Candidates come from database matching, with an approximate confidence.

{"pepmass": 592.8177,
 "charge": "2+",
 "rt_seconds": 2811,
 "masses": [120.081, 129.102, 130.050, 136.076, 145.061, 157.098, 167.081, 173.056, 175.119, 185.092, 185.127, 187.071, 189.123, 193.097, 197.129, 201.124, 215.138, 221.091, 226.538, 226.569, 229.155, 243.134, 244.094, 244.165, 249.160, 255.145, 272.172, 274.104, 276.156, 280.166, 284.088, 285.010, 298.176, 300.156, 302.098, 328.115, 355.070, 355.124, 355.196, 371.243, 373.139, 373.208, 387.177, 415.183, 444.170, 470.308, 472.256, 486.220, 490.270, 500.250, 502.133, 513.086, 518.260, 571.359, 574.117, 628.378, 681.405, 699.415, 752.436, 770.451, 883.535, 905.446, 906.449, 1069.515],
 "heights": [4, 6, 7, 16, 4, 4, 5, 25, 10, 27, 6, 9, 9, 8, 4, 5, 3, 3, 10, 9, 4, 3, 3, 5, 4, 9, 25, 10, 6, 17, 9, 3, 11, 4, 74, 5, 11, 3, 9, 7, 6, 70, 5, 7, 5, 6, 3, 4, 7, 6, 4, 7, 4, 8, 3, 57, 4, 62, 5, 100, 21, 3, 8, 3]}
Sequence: DGEIAAGTVVPR
Conf.: 50%
Alternative assignments: DGELAAGTVVPR, probability 50%
Leucine and isoleucine cannot be told apart here.
Observed mass: 1183.621 Da
Matched peaks for the first candidate: 175.119 [y1]; 272.172 [y2]; 371.243 [y3]; 470.308 [y4]; 571.359 [y5]; 628.378 [y6]; 699.415 [y7]; 770.451 [y8]; 883.535 [y9]; 173.056 [b2]; 302.098 [b3]; 415.183 [b4]; 486.220 [b5]; 255.145 [y2-NH3]; 681.405 [y7-H2O]; 752.436 [y8-H2O]; 284.088 [b3-H2O]; 145.061 [a2]; 274.104 [a3]; 185.127 [internal-IA]; 187.071 [internal-GE]; 197.129 [internal-VP]; 201.124 [internal-TV]; 215.138 [internal-EI-CO]; 243.134 [internal-EI]; 300.156 [internal-GEI]

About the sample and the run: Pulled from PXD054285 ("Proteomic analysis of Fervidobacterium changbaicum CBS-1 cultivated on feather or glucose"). The sample was prepared from Fervidobacterium changbaicum. Sample details: strain: CBS-1; genome: CP026721. enzyme=trypsin. The data come from Orbitrap Exploris 480.